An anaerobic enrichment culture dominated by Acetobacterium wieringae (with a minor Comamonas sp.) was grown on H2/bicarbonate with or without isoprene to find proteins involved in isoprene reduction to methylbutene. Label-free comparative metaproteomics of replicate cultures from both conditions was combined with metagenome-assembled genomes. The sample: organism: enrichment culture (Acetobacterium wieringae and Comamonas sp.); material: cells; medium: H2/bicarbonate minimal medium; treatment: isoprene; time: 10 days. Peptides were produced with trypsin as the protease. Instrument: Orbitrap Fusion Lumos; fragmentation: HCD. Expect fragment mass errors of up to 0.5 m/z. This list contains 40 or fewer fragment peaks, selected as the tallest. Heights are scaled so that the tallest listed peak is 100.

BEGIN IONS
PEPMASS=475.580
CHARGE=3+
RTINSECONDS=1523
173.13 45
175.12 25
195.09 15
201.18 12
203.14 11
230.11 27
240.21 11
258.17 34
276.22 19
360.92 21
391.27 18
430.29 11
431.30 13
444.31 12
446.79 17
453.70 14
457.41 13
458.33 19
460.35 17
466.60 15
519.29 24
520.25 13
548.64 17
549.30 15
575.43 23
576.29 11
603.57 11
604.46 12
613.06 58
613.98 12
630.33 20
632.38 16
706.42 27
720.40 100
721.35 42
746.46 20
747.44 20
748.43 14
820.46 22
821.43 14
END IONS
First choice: SLKADDYIKDEK, almost certain
Chemical formula: C62H101N15O23
Calculated mass: 1423.7195 Da
Bonds covered: 7 of 11
Order not shown by the fragments: S1-L2, A4-D6, E11-K12
Identified fragments: {"a2+": 173.13, "b2+": 201.18, "b5++ or y2-H2O+": 258.17, "y2+": 276.22, "y3+": 391.27, "y7-H2O++ or y11+++": 446.79, "b8++": 453.70, "y4+": 519.29, "y9++": 548.64, "b10++": 575.43, "y10++": 613.06, "b6+": 630.33, "y5+": 632.38}